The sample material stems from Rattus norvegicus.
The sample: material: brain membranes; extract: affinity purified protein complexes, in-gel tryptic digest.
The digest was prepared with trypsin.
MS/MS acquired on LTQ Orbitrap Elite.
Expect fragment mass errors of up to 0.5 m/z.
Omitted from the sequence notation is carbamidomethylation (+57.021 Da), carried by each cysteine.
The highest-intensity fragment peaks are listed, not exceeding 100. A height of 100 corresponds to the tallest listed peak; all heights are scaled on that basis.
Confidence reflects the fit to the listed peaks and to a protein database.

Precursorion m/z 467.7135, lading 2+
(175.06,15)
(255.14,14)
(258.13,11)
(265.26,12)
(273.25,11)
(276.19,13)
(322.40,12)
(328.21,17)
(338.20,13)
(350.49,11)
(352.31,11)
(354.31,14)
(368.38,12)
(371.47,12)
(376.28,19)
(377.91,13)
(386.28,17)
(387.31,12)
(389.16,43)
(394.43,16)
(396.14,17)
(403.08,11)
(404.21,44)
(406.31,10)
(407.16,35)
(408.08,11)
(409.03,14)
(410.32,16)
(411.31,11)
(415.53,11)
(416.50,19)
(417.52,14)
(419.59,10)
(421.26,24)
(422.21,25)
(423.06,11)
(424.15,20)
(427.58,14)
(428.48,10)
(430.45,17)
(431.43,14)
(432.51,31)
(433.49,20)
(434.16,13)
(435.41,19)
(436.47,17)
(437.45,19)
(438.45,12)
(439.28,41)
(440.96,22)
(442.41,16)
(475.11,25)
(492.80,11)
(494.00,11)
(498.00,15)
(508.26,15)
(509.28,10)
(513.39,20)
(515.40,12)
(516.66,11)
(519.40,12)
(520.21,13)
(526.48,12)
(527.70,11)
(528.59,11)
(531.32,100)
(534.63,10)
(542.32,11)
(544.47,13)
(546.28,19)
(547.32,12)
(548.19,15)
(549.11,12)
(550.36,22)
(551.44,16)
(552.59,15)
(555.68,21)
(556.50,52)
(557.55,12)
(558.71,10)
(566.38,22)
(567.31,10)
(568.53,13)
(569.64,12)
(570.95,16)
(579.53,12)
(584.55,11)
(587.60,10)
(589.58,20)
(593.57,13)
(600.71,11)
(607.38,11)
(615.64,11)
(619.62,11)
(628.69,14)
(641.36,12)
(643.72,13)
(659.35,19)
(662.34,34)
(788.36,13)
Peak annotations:
* 276.19 = y2
* 389.16 = y3
* 531.32 = y5
* 662.34 = y6
* 404.21 = b3
* 475.11 = b4
* 546.28 = b5
* 659.35 = b6
* 788.36 = b7
* 255.14 = b2-H2O
Peptide: (fo)-EDMAALEK
ID confidence: 85%
Alternative assignments: another sequence or form 15%
Theoretical neutral mass: 933.4113 Da; Precursor mass error: +1.2 ppm; Intensity explained: 19%; Measured neutral mass: 933.412 Da; Stretches of unproven order: E1-D2